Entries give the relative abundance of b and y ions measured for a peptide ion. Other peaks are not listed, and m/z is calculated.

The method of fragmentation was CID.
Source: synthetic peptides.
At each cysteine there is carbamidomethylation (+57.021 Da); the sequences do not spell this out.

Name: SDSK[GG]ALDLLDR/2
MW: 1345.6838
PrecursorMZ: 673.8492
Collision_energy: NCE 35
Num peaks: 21
290.1459 28 y2
358.6823 1 b6^2
403.2299 34 y3
416.1958 1 b7^2
472.7378 1 b8^2
516.3140 60 y4
529.3036 20 y8^2
532.2361 18 b4
572.8196 93 y9^2
586.7933 4 b10^2
603.2733 28 b5
630.3331 7 y10^2
631.3409 86 y5
716.3574 37 b6
744.4250 68 y6
815.4622 100 y7
831.3843 23 b7
944.4683 19 b8
1057.6000 26 y8
1144.6321 3 y9
1172.5793 11 b10

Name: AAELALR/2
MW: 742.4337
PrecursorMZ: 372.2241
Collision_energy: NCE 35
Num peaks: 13
143.0815 40 b2
175.1190 17 y1
272.1241 29 b3
288.2030 25 y2
301.1870 27 y5^2
336.7056 8 y6^2
359.2401 54 y3
385.2082 21 b4
456.2453 15 b5
472.3242 63 y4
569.3293 7 b6
601.3668 100 y5
672.4039 4 y6

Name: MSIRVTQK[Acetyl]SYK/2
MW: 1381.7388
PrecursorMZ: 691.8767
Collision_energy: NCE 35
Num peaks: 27
219.0798 2 b2
310.1761 25 y2
332.1638 1 b3
344.6942 2 b6^2
397.2082 41 y3
398.7136 3 y6^2
408.7234 2 b7^2
448.2478 25 y7^2
488.2650 21 b4
493.7762 15 b8^2
526.2984 5 y8^2
537.2922 12 b9^2
567.3137 32 y4
582.8404 42 y9^2
587.3334 20 b5
618.8239 7 b10^2
626.3564 14 y10^2
695.3723 1 y5
796.4199 24 y6
816.4396 50 b7
895.4883 26 y7
986.5452 74 b8
1051.5895 4 y8
1073.5771 91 b9
1164.6736 3 y9
1236.6405 100 b10
1251.7056 1 y10

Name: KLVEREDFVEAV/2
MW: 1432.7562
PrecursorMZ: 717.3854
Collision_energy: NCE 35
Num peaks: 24
318.1660 3 y3
341.2547 2 b3
417.2344 2 y4
435.7376 2 b7^2
470.2973 2 b4
509.2718 7 b8^2
547.2617 2 y9^2
558.8060 22 b9^2
564.3028 8 y5
623.3273 63 b10^2
626.3984 4 b5
653.3379 2 y11^2
658.8459 100 b11^2
679.3297 2 y6
755.4410 5 b6
870.4680 29 b7
964.4734 5 y8
1017.5364 16 b8
1093.5160 5 y9
1116.6047 30 b9
1192.5845 10 y10
1245.6473 6 b10
1305.6685 9 y11
1316.6844 1 b11

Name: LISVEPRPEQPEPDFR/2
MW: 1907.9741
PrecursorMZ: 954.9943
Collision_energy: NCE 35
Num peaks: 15
322.1874 54 y2
534.2671 14 y4
684.3387 48 y11^2
760.3624 7 y6
795.4723 6 b7
798.3943 1 y13^2
841.9103 2 y14^2
888.4210 11 y7
892.5251 1 b8
1021.5677 23 b9
1114.5164 12 y9
1149.6262 7 b10
1375.7216 32 b12
1587.8013 100 b14
1734.8698 3 b15

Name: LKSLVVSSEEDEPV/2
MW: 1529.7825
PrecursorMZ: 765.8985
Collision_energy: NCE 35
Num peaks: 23
215.1390 5 y2
329.2183 1 b3
344.1816 2 y3
442.3024 2 b4
541.3708 19 b5
588.2512 2 y5
594.3113 3 b11^2
640.4392 47 b6
658.8326 8 b12^2
707.3590 13 b13^2
709.3565 2 y13^2
717.2938 3 y6
727.4713 13 b7
804.3257 5 y7
814.5033 6 b8
891.3578 25 y8
943.5459 7 b9
990.4262 24 y9
1072.5885 7 b10
1089.4946 5 y10
1187.6154 14 b11
1289.6107 3 y12
1316.6580 100 b12

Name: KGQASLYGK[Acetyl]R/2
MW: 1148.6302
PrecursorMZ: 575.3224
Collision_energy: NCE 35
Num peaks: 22
175.1190 4 y1
186.1237 6 b2
314.1823 4 b3
345.2245 3 y2
383.2163 3 y6^2
385.2194 12 b4
402.2459 34 y3
403.2138 5 b8^2
472.2514 4 b5
482.7642 2 y8^2
488.2665 1 b9^2
511.2749 3 y9^2
565.3093 56 y4
585.3355 6 b6
678.3933 32 y5
748.3988 14 b7
765.4254 72 y6
805.4203 3 b8
836.4625 54 y7
964.5211 20 y8
975.5258 11 b9
1021.5425 100 y9

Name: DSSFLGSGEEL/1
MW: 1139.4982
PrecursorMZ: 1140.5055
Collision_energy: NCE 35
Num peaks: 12
534.2406 8 y5
550.2507 9 b5
591.2620 57 y6
607.2722 6 b6
694.3043 17 b7
704.3461 39 y7
751.3257 8 b8
851.4146 23 y8
880.3683 53 b9
938.4465 15 y9
1009.4109 100 b10
1025.4786 6 y10

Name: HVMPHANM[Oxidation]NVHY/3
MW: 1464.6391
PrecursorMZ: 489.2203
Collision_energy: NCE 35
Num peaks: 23
182.0812 4 y1
237.1346 8 b2
301.6470 19 b5^2
319.1401 8 y2
337.1656 7 b6^2
368.1751 4 b3
394.1870 3 b7^2
397.1685 2 y6^2
432.6871 6 y7^2
465.2278 2 b4
467.7047 100 b8^2
501.2165 12 y8^2
524.7262 14 b9^2
532.2514 1 y4
549.7429 11 y9^2
574.2604 45 b10^2
602.2867 8 b5
615.2631 11 y10^2
642.7899 15 b11^2
664.7974 14 y11^2
679.2868 3 y5
793.3298 5 y6
864.3669 6 y7

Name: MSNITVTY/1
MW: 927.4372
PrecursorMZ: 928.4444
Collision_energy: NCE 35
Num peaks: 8
283.1288 1 y2
333.1227 5 b3
446.2068 11 b4
483.2449 5 y4
547.2545 16 b5
646.3229 100 b6
710.3719 3 y6
747.3705 51 b7